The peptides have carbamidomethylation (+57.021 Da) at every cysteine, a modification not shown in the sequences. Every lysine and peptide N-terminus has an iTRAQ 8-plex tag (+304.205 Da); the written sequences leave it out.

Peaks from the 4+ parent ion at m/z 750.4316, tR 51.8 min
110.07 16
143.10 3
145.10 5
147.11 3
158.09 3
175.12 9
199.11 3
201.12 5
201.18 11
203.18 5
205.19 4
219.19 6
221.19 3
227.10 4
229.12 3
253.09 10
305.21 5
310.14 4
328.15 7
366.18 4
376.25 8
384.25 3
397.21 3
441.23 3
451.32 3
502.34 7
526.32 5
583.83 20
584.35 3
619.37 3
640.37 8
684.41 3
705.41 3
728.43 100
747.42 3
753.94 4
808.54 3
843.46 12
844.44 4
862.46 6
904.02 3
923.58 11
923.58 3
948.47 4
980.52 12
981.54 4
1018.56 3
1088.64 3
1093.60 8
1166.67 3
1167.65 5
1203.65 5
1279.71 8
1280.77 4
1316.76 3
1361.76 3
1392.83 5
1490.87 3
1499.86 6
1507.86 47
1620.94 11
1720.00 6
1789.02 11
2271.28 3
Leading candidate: AKDQDILDLVSVLHDPETLLR (very high)
Mods: only the fixed ones
Formula: C119[13C]14H224N34[15N]2O41
Calculated monoisotopic mass: 2997.6960 Da
Precursor mass error: +0.4 ppm
Explained intensity: 72%
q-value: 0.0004
Protein match: Porphobilinogen deaminase (Hmbs, P22907)
Location: 226-246
Observed mass: 2997.697 Da
Peak identities: 110.07 -> immonium H; 158.09 -> y_1-NH3; 175.12 -> y_1; 229.12 -> int(DI); 305.21 -> intact tag; 328.15 -> int(PET); 366.18 -> int(LHD); 376.25 -> b_1; 384.25 -> y_3-NH3; 441.23 -> int(PETL); 502.34 -> y_4; 526.32 -> b_4++; 583.83 -> b_5++; 640.37 -> b_6++; 728.43 -> y_6; 808.54 -> b_2; 843.46 -> y_7; 904.02 -> b_11++; 923.58 -> b_3; 980.52 -> y_8; 1093.60 -> y_9; 1166.67 -> b_5; 1279.71 -> y_11; 1361.76 -> y_12-NH3; 1392.83 -> b_7; 1499.86 -> prec++; 1507.86 -> b_8; 1620.94 -> b_9; 1720.00 -> b_10; 1789.02 -> b_11-H2O; 2271.28 -> b_15

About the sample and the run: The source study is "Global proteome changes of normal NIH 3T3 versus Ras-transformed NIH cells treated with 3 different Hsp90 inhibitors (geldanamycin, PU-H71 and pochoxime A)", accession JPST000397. The sample was sourced from Mus musculus. Conditions of this sample: material: cultured fibroblast cells; time: 24 h treatment; medium: DMEM with 10% fetal bovine serum; mixed in run: normal NIH-3T3 and Ras-transformed NIH-3T3 cells treated with vehicle (DMSO), geldanamycin, PU-H71 or pochoxime A. Proteolysis: trypsin. Measurements were performed with TripleTOF 5600 as the instrument.